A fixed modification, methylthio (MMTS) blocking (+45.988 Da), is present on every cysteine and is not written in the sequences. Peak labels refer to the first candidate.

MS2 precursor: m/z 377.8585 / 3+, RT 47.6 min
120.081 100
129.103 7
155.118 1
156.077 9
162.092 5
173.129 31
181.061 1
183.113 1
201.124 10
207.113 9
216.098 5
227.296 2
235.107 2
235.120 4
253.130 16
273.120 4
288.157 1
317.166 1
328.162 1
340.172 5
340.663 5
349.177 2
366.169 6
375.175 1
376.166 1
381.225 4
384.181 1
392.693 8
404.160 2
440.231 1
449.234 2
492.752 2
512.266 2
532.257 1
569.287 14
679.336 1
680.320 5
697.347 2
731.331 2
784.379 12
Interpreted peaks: imm. F = 120.081; y1 = 156.077; int(SL-CO) = 173.129; int(SL-H2O) = 183.113; int(SL) = 201.124; a2 = 207.113; int(SQ) = 216.098; b2 = 235.107; y2-H2O = 235.120; y2 = 253.130; int(SQG) = 273.120; int(SLS) = 288.157; int(GMK) = 317.166; y6-NH3²⁺ = 340.663; y6²⁺ = 349.177; y3 = 381.225; y7-NH3²⁺ = 384.181; y7²⁺ = 392.693; int(SQGM) = 404.160; y8²⁺ = 449.234; y9²⁺ = 492.752; y4 = 512.266; y5 = 569.287; y6-NH3 = 680.320; y6 = 697.347; y7 = 784.379
Putative peptide: FSLSQGMKPH (prob. 0.99)
Theoretical neutral mass: 1130.5543 Da; Bond coverage: 9 of 9; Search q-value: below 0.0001

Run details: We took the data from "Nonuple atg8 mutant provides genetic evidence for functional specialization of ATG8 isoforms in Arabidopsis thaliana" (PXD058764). Sampled organism(s): Arabidopsis thaliana. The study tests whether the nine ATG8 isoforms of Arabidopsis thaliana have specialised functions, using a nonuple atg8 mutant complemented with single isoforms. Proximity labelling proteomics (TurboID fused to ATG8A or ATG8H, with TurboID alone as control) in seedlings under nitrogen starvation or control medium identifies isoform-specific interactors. Experimental condition: strain: Col-0; material: seedlings, 7-day-old; extract: streptavidin pull-down of biotinylated proteins, on-bead trypsin digest. The peptides result from digestion with trypsin. Note that the data were acquired on Orbitrap Exploris 480 with HCD fragmentation.